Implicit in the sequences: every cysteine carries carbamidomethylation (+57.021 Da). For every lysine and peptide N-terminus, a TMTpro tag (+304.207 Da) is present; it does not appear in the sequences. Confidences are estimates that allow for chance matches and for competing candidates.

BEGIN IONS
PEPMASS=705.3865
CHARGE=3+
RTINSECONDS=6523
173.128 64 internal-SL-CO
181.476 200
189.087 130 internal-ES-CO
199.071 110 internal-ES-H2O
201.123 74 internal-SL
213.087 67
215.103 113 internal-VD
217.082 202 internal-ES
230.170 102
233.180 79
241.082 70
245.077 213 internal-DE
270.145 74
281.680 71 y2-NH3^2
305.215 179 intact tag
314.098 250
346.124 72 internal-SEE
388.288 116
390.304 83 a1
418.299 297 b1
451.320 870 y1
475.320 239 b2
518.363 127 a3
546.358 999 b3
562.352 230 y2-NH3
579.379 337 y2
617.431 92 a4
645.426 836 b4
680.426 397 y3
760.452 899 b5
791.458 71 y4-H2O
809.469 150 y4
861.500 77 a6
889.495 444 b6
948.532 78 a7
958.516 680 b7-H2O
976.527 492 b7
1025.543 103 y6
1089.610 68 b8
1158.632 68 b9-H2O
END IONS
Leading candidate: LGAVDESLSEETQK
Estimated confidence: 99%
Mods: only the fixed ones | Precursor error: -1.1 ppm | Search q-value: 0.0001 | Observed mass: 2113.138 Da | Order not shown by the fragments: S9-E10

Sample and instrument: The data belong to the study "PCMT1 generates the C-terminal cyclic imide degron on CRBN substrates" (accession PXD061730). Species listed for the study: Homo sapiens and Mus musculus. The sample was digested using trypsin. How were the spectra acquired? On Orbitrap Eclipse, using HCD.